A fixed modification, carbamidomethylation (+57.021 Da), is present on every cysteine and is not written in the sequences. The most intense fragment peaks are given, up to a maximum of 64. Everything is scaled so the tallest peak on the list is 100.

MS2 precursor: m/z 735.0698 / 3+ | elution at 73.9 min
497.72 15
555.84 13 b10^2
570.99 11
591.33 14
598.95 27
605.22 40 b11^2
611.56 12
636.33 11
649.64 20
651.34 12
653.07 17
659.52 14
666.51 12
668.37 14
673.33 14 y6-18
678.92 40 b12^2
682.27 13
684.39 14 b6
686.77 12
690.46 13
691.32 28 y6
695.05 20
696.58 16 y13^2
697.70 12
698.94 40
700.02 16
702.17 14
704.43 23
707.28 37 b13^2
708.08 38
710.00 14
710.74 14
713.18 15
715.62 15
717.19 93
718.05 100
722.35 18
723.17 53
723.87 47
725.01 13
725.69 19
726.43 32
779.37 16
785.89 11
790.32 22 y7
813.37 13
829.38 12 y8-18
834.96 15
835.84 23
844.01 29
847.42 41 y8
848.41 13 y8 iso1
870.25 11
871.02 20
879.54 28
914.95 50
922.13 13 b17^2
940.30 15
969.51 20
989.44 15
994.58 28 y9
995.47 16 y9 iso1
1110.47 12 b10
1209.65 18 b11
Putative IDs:
- ILESQLQQIGVFGVNDTITK (prob. 0.90)
Calculated monoisotopic mass: 2202.1896 Da; Explained intensity: 26%; Measured neutral mass: 2202.188 Da; Stretches of unproven order: I1-L6, Q8-G10, N15-T17, I18-K20

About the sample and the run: Peptides were generated by digestion with trypsin. Peptides were fragmented with CID. Fragment masses are of low resolution, good to about 0.5 m/z.